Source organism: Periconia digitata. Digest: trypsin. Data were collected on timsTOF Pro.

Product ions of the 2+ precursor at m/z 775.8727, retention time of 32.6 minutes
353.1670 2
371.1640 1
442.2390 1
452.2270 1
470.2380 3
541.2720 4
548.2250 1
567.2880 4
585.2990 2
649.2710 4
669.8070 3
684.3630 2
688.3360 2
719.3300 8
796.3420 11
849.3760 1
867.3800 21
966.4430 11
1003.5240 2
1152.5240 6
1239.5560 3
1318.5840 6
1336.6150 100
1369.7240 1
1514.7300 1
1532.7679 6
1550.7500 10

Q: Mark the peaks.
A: 548.2250 y4, 649.2710 y5 +T, 796.3420 y6 +F, 867.3800 y7 +A, 966.4430 y8 +V, 1152.5240 y9 +W, 1239.5560 y10 +S, 1336.6150 y11 +P, 719.3300 y12++ +T, 585.2990 b5, 684.3630 b6 +V, 1003.5240 b9 +AFT, 849.3760 y7-H2O, 1318.5840 y11-H2O, 567.2880 b5-H2O, 470.2380 int(PSWV), 541.2720 int(PSWVA), 688.3360 int(PSWVAF)

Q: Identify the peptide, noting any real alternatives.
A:
- ITPSWVAFTDEER - 99%

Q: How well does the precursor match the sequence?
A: From the calculated m/z, 775.8779, an error of -6.7 ppm follows.

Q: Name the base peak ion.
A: The signal at m/z 1336.6150 is annotated y11: the last 11 residues (PSWVAFTDEER), charge 1+.